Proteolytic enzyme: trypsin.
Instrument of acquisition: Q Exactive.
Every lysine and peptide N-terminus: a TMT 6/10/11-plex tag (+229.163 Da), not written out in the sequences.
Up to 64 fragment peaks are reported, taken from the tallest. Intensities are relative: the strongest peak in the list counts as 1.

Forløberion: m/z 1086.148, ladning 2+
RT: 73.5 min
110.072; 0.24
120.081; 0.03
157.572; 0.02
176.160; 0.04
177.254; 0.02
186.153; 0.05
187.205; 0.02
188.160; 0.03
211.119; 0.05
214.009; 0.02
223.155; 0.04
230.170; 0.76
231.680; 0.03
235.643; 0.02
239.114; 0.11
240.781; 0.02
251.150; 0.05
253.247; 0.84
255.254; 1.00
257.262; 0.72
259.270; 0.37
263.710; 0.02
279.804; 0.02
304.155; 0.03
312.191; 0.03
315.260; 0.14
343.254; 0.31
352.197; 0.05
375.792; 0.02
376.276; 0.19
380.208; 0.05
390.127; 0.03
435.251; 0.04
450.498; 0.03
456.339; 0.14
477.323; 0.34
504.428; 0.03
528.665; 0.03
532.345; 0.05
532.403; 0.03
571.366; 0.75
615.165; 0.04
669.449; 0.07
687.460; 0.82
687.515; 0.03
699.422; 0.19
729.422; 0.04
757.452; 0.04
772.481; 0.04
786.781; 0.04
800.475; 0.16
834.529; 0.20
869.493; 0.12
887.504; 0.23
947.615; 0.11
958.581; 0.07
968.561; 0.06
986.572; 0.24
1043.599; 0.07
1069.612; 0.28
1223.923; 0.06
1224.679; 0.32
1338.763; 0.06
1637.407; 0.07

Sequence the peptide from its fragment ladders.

For the precursor at m/z 1086.148 in charge state 2+, the neutral mass is 2170.281 Da.

y series, read from the C-terminus, starting from water plus a proton (19.018):
y1 376.276: +357.258 = K(+229.16)
y2 477.323: +101.047 = T
y4 687.460: +210.137 = a gap that may be L/I + P (this step gives no order)
y5 834.529: +147.069 = F
y6 947.615: +113.086 = L/I
Taking the last y ion from MH+ leaves 1223.67 = an unassigned stretch

Reading the b ions from the N-terminus, with a proton (1.007) as the start:
b1 343.254: +342.247 = L/I with the terminal +229.16
b2 456.339: +113.085 = L/I
b3 571.366: +115.027 = D
b4 699.422: +128.056 = Q
b5 800.475: +101.053 = T
b6 887.504: +87.029 = S
b7 986.572: +99.068 = V
b9 1224.679: +238.107 = a gap that may be H + T (this step gives no order)

Result: LLDQTSV{238.107}LF{210.137}TK, incomplete where a mass is shown. Any L could be I.

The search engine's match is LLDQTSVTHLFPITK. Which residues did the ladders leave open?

238.107 = TH (calculated 238.107)
210.137 = PI (calculated 210.137)
Total: 2170.277 Da calculated, 2170.281 Da from the precursor.

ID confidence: 99%
Peak identities: 376.276 = y1 | 477.323 = y2 | 687.460 = y4 | 834.529 = y5 | 947.615 = y6 | 343.254 = b1 | 456.339 = b2 | 571.366 = b3 | 699.422 = b4 | 800.475 = b5 | 887.504 = b6 | 986.572 = b7 | 1224.679 = b9 | 669.449 = y4-H2O | 869.493 = b6-H2O | 968.561 = b7-H2O | 1069.612 = b8-H2O | 315.260 = a1 | 772.481 = a5 | 958.581 = a7 | 211.119 = internal TH-CO | 223.155 = internal HL-CO | 239.114 = internal TH | 251.150 = internal HL | 312.191 = internal PIT | 352.197 = internal THL | 110.072 = imm. H | 120.081 = imm. F | 230.170 = whole tag